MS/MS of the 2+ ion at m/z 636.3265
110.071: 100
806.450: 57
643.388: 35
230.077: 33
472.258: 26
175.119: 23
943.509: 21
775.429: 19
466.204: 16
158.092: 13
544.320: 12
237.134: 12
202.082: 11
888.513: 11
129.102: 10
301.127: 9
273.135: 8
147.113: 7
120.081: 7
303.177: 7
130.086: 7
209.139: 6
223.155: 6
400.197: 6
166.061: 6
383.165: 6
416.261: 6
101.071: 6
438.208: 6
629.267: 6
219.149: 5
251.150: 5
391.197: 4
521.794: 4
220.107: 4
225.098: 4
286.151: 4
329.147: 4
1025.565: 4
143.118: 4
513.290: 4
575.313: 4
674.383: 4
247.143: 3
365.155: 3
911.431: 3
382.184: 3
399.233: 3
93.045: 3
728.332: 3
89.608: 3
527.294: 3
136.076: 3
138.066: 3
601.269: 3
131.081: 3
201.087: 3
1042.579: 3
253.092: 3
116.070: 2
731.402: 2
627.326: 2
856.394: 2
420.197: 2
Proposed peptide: [+57.0215]-GDVHYVQIGAR (70%)
Observed mass: 1270.638 Da
Interpreted peaks: [(175.12, "y1 +R"), (303.18, "y3 +GA"), (416.26, "y4 +I"), (544.32, "y5 +Q"), (643.39, "y6 +V"), (806.45, "y7 +Y"), (943.51, "y8 +H"), (472.26, "y8^2+"), (1042.58, "y9 +V"), (521.79, "y9^2+"), (230.08, "b2 +[+57.0215]-GD"), (329.15, "b3 +V"), (466.20, "b4 +H"), (629.27, "b5 +Y"), (728.33, "b6 +V"), (856.39, "b7 +Q"), (158.09, "y1-17"), (286.15, "y3-17"), (399.23, "y4-17"), (527.29, "y5-17"), (202.08, "a2"), (438.21, "a4"), (601.27, "a5"), (627.33, "precursor-18^2+"), (209.14, "int(VH-28)"), (237.13, "int(VH)"), (273.14, "int(HY-28)"), (301.13, "int(HY)"), (391.20, "int(YVQ)"), (400.20, "int(VHY)"), (101.07, "Imm-Q"), (110.07, "Imm-H"), (136.08, "Imm-Y")]

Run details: This sample is of Escherichia coli origin. The proteins were cleaved with trypsin. Instrument: Q Exactive, HCD.